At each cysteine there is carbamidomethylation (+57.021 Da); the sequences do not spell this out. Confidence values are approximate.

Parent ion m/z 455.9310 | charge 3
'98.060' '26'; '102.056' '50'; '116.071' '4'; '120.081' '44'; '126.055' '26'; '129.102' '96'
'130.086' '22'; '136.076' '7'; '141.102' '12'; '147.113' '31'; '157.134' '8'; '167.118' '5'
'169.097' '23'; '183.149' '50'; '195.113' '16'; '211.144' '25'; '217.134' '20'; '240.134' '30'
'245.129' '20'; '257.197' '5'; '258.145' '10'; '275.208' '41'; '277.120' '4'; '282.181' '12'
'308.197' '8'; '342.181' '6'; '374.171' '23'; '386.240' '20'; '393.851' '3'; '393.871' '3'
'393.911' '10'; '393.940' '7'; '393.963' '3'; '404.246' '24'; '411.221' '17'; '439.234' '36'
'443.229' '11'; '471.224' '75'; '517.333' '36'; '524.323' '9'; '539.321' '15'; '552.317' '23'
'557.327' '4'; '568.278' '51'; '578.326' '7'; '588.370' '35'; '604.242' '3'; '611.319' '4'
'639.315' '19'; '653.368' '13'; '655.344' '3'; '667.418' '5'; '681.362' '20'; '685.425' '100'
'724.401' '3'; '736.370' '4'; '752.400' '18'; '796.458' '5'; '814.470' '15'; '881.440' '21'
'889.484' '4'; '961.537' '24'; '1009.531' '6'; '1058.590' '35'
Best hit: LPPPFEPAIEKK [0.99]
Molecular formula: C66H104N14O17
Precursor error: +0.6 ppm
Protein: Alpha-1,4 glucan phosphorylase (A0A3Q0KNL7)
Position in protein: 830-841
Protein's organism: Schistosoma mansoni
Precursor neutral mass: 1364.771 Da
Residues whose order the peaks leave open: L1-P2
Peaks accounted for: imm E at 102.056; imm F at 120.081; y1-H2O at 129.102; y1-NH3 at 130.086; int PA-CO at 141.102; y1 at 147.113; int PP-CO at 167.118; int PA at 169.097; a2 at 183.149; int PP at 195.113; b2 at 211.144; int PF-CO at 217.134; int EK-H2O at 240.134; int PF at 245.129; y2-H2O at 257.197; int EK at 258.145; y2 at 275.208; int FE at 277.120; int PAI at 282.181; b3 at 308.197; int PPF at 342.181; int PFE at 374.171; y3-H2O at 386.240; y3 at 404.246; int EPAI at 411.221; int PPPF at 439.234; int PPFE at 471.224; y4 at 517.333; a5 at 524.323; int PAIEK at 539.321; b5 at 552.317; int PPPFE at 568.278; y10 2+ at 578.326; y5 at 588.370; int PPFEPA at 639.315; a6 at 653.368; int PFEPAI at 655.344; y6-H2O at 667.418; b6 at 681.362; y6 at 685.425; y7-H2O at 796.458; y7 at 814.470; y8 at 961.537; y9 at 1058.590

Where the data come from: Sample species: Schistosoma mansoni. Protease used: trypsin.